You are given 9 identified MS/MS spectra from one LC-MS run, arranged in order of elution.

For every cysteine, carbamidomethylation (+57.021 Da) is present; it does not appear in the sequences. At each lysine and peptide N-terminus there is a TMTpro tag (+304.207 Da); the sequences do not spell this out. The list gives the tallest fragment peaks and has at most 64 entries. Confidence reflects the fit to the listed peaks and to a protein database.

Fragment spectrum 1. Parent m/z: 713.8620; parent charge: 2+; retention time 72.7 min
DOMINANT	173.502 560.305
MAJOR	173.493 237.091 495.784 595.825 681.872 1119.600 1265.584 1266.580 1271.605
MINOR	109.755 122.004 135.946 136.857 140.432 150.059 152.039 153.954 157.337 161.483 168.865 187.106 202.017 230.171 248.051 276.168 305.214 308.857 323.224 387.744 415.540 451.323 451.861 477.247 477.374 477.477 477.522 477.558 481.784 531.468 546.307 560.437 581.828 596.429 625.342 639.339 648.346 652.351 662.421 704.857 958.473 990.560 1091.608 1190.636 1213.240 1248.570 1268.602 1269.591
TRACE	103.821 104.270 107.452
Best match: RLAESEEASM (probable, 90%)
Fragment annotation: 150.059 -> y1, 237.091 -> y2, 305.214 -> cleaved tag, 495.784 -> b6++, 560.305 -> b7++, 595.825 -> b8++, 639.339 -> b9++, 704.857 -> p-H2O++, 990.560 -> b6, 1091.608 -> a7, 1119.600 -> b7, 1190.636 -> b8

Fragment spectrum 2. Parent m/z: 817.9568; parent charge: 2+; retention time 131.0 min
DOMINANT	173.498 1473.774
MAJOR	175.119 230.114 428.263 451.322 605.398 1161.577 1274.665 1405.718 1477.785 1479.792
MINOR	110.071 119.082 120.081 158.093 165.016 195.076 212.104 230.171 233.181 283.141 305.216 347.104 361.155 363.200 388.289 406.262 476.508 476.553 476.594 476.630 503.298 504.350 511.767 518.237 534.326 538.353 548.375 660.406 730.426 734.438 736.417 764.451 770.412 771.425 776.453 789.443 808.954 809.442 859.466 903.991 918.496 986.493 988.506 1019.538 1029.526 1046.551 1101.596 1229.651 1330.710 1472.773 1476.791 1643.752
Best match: TQLEENISQLR (confident, 99%)
Fragment annotation: 158.093 -> y1-NH3, 175.119 -> y1, 305.216 -> cleaved tag, 406.262 -> b1, 503.298 -> y4, 534.326 -> b2, 730.426 -> y6, 776.453 -> b4, 808.954 -> p-H2O++, 809.442 -> p-NH3++, 859.466 -> y7, 988.506 -> y8, 1019.538 -> b6, 1101.596 -> y9, 1229.651 -> y10, 1330.710 -> b9-NH3

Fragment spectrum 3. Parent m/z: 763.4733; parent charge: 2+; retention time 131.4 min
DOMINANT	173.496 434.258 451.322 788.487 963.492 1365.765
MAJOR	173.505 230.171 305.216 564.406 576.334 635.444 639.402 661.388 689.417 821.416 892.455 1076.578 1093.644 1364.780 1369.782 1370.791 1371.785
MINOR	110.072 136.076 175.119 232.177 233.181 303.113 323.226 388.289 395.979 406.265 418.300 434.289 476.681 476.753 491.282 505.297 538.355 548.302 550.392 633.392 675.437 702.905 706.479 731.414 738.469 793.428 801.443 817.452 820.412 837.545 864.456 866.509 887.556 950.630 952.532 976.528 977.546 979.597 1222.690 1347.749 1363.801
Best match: EAALVVTSK (confident, 99%)
Fragment annotation: 305.216 -> cleaved tag, 406.265 -> a1, 434.258 -> b1, 451.322 -> y1, 505.297 -> b2, 538.355 -> y2, 576.334 -> b3, 639.402 -> y3, 689.417 -> b4, 738.469 -> y4, 788.487 -> b5, 837.545 -> y5, 887.556 -> b6, 950.630 -> y6

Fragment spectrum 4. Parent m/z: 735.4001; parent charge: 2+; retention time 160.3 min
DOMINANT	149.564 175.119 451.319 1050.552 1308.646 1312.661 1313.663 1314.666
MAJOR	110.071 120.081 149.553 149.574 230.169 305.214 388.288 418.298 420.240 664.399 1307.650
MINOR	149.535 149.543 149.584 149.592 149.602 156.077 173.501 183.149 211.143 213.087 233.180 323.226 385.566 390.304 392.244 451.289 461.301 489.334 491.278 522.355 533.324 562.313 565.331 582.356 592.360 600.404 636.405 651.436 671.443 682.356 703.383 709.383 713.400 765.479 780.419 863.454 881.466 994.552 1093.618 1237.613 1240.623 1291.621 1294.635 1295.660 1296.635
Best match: DAAFATLVSDR (confident, 99%)
Fragment annotation: 120.081 -> immonium F, 175.119 -> y1, 305.214 -> cleaved tag, 392.244 -> a1, 420.240 -> b1, 491.278 -> b2, 562.313 -> b3, 709.383 -> b4, 780.419 -> b5, 863.454 -> b6-H2O, 881.466 -> b6, 994.552 -> b7, 1050.552 -> y10, 1093.618 -> b8

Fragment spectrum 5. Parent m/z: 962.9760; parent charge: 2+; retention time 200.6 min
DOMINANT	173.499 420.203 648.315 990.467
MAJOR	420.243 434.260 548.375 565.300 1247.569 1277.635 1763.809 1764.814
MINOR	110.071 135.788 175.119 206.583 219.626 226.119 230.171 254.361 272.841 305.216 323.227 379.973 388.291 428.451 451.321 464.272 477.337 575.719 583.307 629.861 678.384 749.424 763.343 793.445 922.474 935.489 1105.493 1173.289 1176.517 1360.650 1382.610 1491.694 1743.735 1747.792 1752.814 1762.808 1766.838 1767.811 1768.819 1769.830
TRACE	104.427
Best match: EMLAADNLDIDNMR (confident, 99%)
Fragment annotation: 175.119 -> y1, 305.216 -> cleaved tag, 420.203 -> y3, 434.260 -> b1, 565.300 -> b2, 648.315 -> y5, 678.384 -> b3, 749.424 -> b4, 763.343 -> y6, 935.489 -> b6, 990.467 -> y8, 1105.493 -> y9, 1176.517 -> y10, 1247.569 -> y11, 1277.635 -> b9, 1360.650 -> y12, 1491.694 -> y13

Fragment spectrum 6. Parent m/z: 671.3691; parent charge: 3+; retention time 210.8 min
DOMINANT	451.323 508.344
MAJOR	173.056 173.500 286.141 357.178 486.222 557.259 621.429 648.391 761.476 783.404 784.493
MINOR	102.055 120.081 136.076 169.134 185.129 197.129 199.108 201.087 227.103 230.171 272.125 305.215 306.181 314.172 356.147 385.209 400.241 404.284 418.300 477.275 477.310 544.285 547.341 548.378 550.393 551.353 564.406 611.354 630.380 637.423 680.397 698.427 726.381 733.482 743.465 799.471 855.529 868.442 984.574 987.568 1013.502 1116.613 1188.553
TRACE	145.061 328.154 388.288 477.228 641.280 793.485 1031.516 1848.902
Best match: LETLPEELGDCK (confident, 99%)
Fragment annotation: 102.055 -> immonium E, 286.141 -> LGD internal, 305.215 -> cleaved tag, 306.181 -> y2++, 356.147 -> PEE internal, 418.300 -> b1, 451.323 -> y1, 547.341 -> b2, 611.354 -> y2, 630.380 -> b3-H2O, 641.280 -> PEELGD internal, 648.391 -> b3, 726.381 -> y3, 733.482 -> a4, 743.465 -> b4-H2O, 761.476 -> b4, 783.404 -> y4, 987.568 -> b6, 1116.613 -> b7

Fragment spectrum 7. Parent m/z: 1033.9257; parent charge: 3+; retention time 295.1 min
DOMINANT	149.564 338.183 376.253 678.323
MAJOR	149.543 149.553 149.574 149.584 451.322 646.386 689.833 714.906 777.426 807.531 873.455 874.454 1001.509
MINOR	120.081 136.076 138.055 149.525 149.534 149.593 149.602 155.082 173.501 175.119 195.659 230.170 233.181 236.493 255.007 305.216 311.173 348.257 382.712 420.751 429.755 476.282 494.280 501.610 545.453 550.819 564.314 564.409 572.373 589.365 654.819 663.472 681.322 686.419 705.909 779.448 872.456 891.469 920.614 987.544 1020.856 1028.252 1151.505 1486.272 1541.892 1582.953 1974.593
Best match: APVNTAELTNLLMQQNHIGSVIK (probable, 90%)
Fragment annotation: 305.216 -> cleaved tag, 311.173 -> PVN internal, 348.257 -> a1, 376.253 -> b1, 451.322 -> y1, 564.409 -> y2, 572.373 -> b3, 663.472 -> y3, 686.419 -> b4, 705.909 -> y10-NH3++, 807.531 -> y5, 920.614 -> y6, 987.544 -> b7, 1028.252 -> p-NH3+++, 1541.892 -> b12
Apparently also in the isolation window: GNLGMNCQQALQTLIQETDPGADYR (3+), giving 175.119 -> y1, 338.183 -> y2, 476.282 -> b2, 589.365 -> b3, 646.386 -> b4, 678.323 -> y6, 777.426 -> b5, 891.469 -> b6, 1151.505 -> y10

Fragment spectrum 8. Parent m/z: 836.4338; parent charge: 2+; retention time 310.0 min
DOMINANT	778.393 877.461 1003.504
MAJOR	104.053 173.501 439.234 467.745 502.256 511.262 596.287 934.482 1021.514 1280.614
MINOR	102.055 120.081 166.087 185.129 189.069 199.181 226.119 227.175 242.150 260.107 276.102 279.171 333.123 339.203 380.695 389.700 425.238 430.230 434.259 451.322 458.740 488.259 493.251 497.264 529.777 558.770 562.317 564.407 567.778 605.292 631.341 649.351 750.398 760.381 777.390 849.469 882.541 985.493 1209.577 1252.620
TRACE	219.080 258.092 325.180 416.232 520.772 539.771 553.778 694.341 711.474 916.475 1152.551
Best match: EQSEVGSMGALLF (confident, 99%)
Fragment annotation: 102.055 -> immonium E, 104.053 -> immonium M, 120.081 -> immonium F, 166.087 -> y1, 185.129 -> AL internal, 189.069 -> MG internal, 199.181 -> LL-CO internal, 219.080 -> SM internal, 227.175 -> LL internal, 242.150 -> GAL internal, 258.092 -> GSM-H2O internal, 260.107 -> MGA internal, 276.102 -> GSM internal, 279.171 -> y2, 333.123 -> GSMG internal, 434.259 -> b1, 562.317 -> b2, 631.341 -> b3-H2O, 649.351 -> b3, 750.398 -> a4, 760.381 -> b4-H2O, 778.393 -> b4, 849.469 -> a5, 877.461 -> b5, 916.475 -> b6-H2O, 934.482 -> b6, 1003.504 -> b7-H2O, 1021.514 -> b7, 1152.551 -> b8, 1209.577 -> b9, 1252.620 -> a10, 1280.614 -> b10

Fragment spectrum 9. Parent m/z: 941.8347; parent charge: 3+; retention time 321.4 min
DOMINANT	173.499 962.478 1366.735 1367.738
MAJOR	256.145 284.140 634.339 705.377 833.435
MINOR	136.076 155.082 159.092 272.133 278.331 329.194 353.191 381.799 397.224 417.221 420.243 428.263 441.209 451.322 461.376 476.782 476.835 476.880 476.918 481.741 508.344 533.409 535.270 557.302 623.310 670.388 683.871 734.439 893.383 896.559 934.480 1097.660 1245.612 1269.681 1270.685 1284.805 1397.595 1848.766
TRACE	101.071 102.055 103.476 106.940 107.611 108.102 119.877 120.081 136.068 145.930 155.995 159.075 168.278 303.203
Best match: DDVAQEPWLVPGSNDLLLEVGPR (confident, 99%)
Fragment annotation: 101.071 -> immonium Q, 102.055 -> immonium E, 155.082 -> PG internal, 159.092 -> immonium W, 256.145 -> PW-CO internal, 284.140 -> PW internal, 329.194 -> y3, 397.224 -> PWL internal, 420.243 -> b1, 428.263 -> y4, 535.270 -> b2, 557.302 -> y5, 634.339 -> b3, 670.388 -> y6, 683.871 -> y13++, 705.377 -> b4, 833.435 -> b5, 896.559 -> y8, 934.480 -> a6, 962.478 -> b6, 1245.612 -> b8, 1269.681 -> y12, 1366.735 -> y13, 1367.738 -> y13 13C

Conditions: The sample analysed here came from Mus musculus. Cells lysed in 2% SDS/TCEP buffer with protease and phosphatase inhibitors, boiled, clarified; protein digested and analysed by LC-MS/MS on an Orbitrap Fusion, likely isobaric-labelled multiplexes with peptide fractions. The proteins underwent trypsin digestion. The fragmentation method was HCD, and the measurements were made on Orbitrap Fusion.